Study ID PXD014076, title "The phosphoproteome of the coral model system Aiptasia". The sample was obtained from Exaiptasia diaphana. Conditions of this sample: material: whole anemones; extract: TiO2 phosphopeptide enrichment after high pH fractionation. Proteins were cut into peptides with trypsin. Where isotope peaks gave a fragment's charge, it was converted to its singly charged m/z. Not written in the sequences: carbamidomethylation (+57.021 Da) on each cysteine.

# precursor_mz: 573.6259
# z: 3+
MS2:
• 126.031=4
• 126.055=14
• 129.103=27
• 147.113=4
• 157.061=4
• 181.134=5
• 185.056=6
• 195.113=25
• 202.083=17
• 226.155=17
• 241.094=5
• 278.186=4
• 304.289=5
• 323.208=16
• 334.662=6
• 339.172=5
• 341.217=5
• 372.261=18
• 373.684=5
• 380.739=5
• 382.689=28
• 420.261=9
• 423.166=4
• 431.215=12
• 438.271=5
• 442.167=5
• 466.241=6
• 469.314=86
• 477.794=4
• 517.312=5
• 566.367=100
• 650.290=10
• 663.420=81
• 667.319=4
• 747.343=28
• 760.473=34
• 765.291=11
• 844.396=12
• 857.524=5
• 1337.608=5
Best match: SNS[+79.9663]GNKPPPPPPPPKK
P(correct): 0.98
Theoretical neutral mass: 1717.8553 Da
Explained intensity: 81%
Protein's organism: Exaiptasia diaphana
Measured neutral mass: 1717.856 Da
Annotation: 566.367 -> y5, 469.314 -> y4, 663.420 -> y6, 760.473 -> y7, 382.689 -> b8-H3PO4(2+), 129.103 -> y1-H2O, 195.113 -> internal PP, 372.261 -> y3, 226.155 -> internal KP, 202.083 -> b2, 323.208 -> internal KPP, 431.215 -> b9-H3PO4(2+), 765.291 -> b7, 420.261 -> internal KPPP, 185.056 -> b2-NH3, 380.739 -> y7(2+), 857.524 -> y8, 517.312 -> internal PPPPK, 442.167 -> b5-H3PO4, 667.319 -> b7-H3PO4, 423.166 -> b8-NH3(2+), 477.794 -> y9(2+), 147.113 -> y1